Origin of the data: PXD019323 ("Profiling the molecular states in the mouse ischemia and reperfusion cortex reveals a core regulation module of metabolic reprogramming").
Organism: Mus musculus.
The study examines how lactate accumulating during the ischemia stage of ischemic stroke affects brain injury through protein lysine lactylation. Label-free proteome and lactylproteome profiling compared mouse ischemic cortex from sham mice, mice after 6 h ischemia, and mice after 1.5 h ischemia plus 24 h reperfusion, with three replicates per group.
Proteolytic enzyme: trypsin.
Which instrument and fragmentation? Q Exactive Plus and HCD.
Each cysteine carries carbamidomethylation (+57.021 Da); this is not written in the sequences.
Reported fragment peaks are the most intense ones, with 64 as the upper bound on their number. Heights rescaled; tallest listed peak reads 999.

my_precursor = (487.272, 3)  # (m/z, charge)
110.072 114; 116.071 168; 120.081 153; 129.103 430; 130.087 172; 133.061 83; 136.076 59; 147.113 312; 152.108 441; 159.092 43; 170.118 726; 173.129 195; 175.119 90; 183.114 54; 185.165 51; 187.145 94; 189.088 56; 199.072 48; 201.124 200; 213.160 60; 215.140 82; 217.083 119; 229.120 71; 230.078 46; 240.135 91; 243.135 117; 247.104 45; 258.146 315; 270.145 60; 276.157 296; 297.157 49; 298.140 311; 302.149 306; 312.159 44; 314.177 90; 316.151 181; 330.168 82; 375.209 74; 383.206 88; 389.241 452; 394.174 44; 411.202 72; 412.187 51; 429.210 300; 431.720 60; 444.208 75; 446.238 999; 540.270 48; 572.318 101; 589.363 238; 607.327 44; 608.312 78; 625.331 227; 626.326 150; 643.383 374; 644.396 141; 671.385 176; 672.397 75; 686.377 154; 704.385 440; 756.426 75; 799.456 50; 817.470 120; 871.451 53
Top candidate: KANDK(+86.04)LDTVLEK
Estimated confidence: 0.90
PTMs: hydroxyisobutyrylation on K5
Calculated mass: 1458.7930 Da
Bond coverage: 7 of 11
Protein: Microtubule-associated protein 2 (Map2, P20357)
Species: Mus musculus
Precursor neutral mass: 1458.794 Da
Ion assignments:
110.072 114 ?; 116.071 168 ?; 120.081 153 ?; 129.103 430 y1-H2O; 130.087 172 y1-NH3; 133.061 83 ?; 136.076 59 ?; 147.113 312 y1; 152.108 441 ?; 159.092 43 ?; 170.118 726 ?; 173.129 195 ?; 175.119 90 ?; 183.114 54 b2-NH3; 185.165 51 ?; 187.145 94 ?; 189.088 56 ?; 199.072 48 ?; 201.124 200 ?; 213.160 60 ?; 215.140 82 ?; 217.083 119 ?; 229.120 71 ?; 230.078 46 ?; 240.135 91 ?; 243.135 117 ?; 247.104 45 ?; 258.146 315 y2-H2O; 270.145 60 ?; 276.157 296 y2; 297.157 49 b3-NH3; 298.140 311 internal DTV-H2O; 302.149 306 ?; 312.159 44 internal LDT-H2O; 314.177 90 ?; 316.151 181 internal DTV; 330.168 82 internal LDT; 375.209 74 ?; 383.206 88 ?; 389.241 452 y3; 394.174 44 ?; 411.202 72 b4-H2O; 412.187 51 b4-NH3; 429.210 300 b4; 431.720 60 ?; 444.208 75 internal NDK(+86.04); 446.238 999 ?; 540.270 48 ?; 572.318 101 ?; 589.363 238 y5; 607.327 44 ?; 608.312 78 ?; 625.331 227 b5-H2O; 626.326 150 ?; 643.383 374 ?; 644.396 141 ?; 671.385 176 ?; 672.397 75 ?; 686.377 154 y6-H2O; 704.385 440 y6; 756.426 75 b6; 799.456 50 y7-H2O; 817.470 120 y7; 871.451 53 b7